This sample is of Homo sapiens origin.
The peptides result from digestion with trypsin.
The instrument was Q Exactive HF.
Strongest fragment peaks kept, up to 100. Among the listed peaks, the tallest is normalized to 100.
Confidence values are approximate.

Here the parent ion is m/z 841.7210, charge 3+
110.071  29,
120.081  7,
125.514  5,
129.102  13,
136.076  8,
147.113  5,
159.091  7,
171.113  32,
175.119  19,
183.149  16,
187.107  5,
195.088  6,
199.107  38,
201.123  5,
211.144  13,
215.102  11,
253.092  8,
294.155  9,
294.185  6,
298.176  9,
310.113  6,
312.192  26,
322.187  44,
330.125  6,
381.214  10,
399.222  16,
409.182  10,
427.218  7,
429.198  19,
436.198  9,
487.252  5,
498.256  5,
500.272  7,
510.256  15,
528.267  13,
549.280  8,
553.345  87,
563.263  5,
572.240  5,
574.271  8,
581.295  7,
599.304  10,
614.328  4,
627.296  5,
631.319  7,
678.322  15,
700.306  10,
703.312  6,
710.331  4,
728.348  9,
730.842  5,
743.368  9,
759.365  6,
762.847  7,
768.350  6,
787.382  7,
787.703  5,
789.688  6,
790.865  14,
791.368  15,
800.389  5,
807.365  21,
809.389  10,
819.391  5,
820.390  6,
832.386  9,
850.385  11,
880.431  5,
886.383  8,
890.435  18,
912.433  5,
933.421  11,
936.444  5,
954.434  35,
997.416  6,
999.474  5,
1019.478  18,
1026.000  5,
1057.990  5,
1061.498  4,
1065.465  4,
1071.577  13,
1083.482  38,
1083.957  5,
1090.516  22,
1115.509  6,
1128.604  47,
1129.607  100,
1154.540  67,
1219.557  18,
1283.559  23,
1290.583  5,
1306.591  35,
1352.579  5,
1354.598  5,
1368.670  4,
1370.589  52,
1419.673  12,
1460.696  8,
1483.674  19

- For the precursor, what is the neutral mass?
  Computed: 2522.141 Da. Method: (m/z − 1.00728) × 3.

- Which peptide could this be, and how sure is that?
  VGHDYQWIGLNDKM[Oxidation]FEHDFR [99%]

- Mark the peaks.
  110.071	Imm-H
120.081	Imm-F
129.102	a2
136.076	Imm-Y
159.091	Imm-W
175.119	y1
294.155	b3
322.187	y2
409.182	b4
563.263	y8²⁺
572.240	b5
574.271	y4
700.306	b6
703.312	y5
762.847	y12²⁺
789.688	y18³⁺
819.391	y13²⁺
820.390	prec-CH4SO³⁺
832.386	y6-H2O
850.385	y6
880.431	y14-CH4SO²⁺
886.383	b7
912.433	y14²⁺
933.421	y7-CH4SO
997.416	y7
999.474	b8
1057.990	y16²⁺
1115.509	y17²⁺
1290.583	y10-CH4SO
1354.598	y10
1460.696	y12-CH4SO